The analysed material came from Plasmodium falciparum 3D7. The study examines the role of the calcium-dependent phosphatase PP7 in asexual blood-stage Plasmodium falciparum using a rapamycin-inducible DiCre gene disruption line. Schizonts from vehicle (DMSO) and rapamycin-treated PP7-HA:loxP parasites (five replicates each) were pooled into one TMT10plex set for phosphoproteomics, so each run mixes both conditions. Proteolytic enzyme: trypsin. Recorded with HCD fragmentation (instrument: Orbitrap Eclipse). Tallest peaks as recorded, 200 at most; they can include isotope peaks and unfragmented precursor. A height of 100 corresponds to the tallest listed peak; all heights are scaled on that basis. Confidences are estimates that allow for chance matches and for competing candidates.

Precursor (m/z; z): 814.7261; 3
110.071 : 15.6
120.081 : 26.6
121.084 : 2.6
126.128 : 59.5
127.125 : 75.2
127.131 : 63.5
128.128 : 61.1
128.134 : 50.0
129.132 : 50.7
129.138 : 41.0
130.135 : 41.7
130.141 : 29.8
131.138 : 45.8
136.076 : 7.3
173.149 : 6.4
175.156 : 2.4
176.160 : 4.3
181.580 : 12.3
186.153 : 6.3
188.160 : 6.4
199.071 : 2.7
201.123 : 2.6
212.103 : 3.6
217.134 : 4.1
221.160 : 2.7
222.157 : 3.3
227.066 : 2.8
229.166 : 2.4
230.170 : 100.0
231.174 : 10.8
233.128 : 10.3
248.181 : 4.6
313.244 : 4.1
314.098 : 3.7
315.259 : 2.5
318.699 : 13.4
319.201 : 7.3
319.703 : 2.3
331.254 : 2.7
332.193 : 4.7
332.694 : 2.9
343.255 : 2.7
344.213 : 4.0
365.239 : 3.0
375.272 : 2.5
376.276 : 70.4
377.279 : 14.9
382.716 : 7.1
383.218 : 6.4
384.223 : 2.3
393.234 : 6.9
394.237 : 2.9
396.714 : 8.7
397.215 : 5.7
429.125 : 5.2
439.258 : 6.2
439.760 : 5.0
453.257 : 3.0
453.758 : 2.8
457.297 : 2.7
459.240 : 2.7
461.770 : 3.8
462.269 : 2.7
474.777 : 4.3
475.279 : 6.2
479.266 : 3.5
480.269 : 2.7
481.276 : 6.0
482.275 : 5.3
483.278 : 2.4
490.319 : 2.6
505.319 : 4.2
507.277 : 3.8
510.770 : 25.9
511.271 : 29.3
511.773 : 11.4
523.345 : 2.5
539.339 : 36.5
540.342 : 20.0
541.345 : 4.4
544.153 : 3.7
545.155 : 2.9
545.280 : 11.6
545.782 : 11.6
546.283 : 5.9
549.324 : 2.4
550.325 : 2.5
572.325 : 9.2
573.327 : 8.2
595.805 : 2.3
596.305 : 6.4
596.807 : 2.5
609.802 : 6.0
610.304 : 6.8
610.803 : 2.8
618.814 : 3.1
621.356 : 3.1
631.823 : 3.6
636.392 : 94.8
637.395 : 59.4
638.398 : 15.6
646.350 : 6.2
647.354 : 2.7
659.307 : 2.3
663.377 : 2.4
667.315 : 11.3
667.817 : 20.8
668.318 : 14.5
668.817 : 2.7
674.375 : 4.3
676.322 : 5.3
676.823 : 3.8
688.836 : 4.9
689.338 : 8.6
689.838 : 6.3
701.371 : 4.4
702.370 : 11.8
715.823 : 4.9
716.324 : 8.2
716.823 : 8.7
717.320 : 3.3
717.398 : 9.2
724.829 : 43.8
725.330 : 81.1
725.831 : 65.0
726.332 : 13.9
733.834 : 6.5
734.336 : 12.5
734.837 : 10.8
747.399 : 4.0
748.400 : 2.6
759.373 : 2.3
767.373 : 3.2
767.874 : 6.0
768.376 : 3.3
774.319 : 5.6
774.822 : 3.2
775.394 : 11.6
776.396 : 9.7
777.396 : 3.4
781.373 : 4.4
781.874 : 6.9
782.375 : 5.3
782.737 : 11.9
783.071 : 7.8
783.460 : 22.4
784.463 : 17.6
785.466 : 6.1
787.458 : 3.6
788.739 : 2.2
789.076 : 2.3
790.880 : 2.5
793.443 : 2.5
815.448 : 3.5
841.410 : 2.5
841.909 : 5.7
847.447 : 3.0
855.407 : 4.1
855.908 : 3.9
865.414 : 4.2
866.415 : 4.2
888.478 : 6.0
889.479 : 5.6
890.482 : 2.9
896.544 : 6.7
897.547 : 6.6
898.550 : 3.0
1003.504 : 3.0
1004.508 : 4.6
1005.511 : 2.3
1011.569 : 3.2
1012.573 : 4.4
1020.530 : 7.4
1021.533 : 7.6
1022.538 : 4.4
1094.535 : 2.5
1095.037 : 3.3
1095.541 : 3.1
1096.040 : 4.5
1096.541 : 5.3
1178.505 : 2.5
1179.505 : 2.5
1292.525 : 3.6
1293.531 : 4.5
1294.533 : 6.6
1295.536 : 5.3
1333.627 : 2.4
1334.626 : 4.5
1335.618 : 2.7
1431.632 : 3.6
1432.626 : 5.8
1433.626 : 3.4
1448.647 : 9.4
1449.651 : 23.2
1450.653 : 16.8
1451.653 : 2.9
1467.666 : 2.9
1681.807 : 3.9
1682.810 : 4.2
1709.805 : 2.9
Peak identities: 376.276 [y1+ +K[TMT6plex]]; 539.339 [y2+ +Y]; 636.392 [y3+ +P]; 318.699 [y3++]; 783.460 [y4+ +F]; 896.544 [y5+ +I]; 1011.569 [y6+ +D]; 393.234 [b1+ +[TMT6plex]-Y]; 507.277 [b2+ +N]; 663.377 [b3+ +R]; 332.193 [b3++]; 396.714 [b4++ +E]; 453.257 [b5++ +I]; 1020.530 [b6+ +D]; 510.770 [b6++]; 1681.807 [y12-H3PO4+]; 841.410 [y12-H3PO4++]; 646.350 [b3-NH3+]; 775.394 [b4-NH3+]; 888.478 [b5-NH3+]; 1003.504 [b6-NH3+]; 545.280 [b7-H3PO4++]; 609.802 [b8-H3PO4++]; 1333.627 [b9-H3PO4+]; 667.315 [b9-H3PO4++]; 1448.647 [b10-H3PO4+]; 724.829 [b10-H3PO4++]; 781.373 [b11-H3PO4++]; 365.239 [a1+]; 120.081 [imm. F]; 136.076 [imm. Y]; 230.170 [cleaved tag]; 126.128 [reporter ion]; 127.125 [reporter ion]; 127.131 [reporter ion]; 128.128 [reporter ion]; 128.134 [reporter ion]; 129.132 [reporter ion]; 129.138 [reporter ion]; 130.135 [reporter ion]; 130.141 [reporter ion]; 131.138 [reporter ion]; 121.084 [imm. F isotope]; 231.174 [cleaved tag isotope]; 319.201 [y3++ isotope]; 319.703 [y3++ 2nd isotope]; 332.694 [b3++ isotope]; 377.279 [y1+ isotope]; 394.237 [b1+ isotope]; 397.215 [b4++ isotope]; 453.758 [b5++ isotope]; 511.271 [b6++ isotope]; 511.773 [b6++ 2nd isotope]; 540.342 [y2+ isotope]; 541.345 [y2+ 2nd isotope]; 545.782 [b7-H3PO4++ isotope]; 546.283 [b7-H3PO4++ 2nd isotope]; 610.304 [b8-H3PO4++ isotope]; 610.803 [b8-H3PO4++ 2nd isotope]; 637.395 [y3+ isotope]; 638.398 [y3+ 2nd isotope]; 647.354 [b3-NH3+ isotope]; 776.396 [b4-NH3+ isotope]; 777.396 [b4-NH3+ 2nd isotope]; 781.874 [b11-H3PO4++ isotope]; 782.375 [b11-H3PO4++ 2nd isotope]; 784.463 [y4+ isotope]; 785.466 [y4+ 2nd isotope]; 889.479 [b5-NH3+ isotope]; 890.482 [b5-NH3+ 2nd isotope]; 897.547 [y5+ isotope]; 898.550 [y5+ 2nd isotope]; 1021.533 [b6+ isotope]; 1022.538 [b6+ 2nd isotope]; 1682.810 [y12-H3PO4+ isotope]
Shortlist:
1) [TMT6plex]-YNREIDS[Phospho]EDDIFPYK[TMT6plex], probability 99%
Source protein: Gamma-tubulin complex component, putative (PF3D7_1443600, Q8IL35)
Protein positions: 1126-1140
Residues whose order the peaks leave open: S7-D9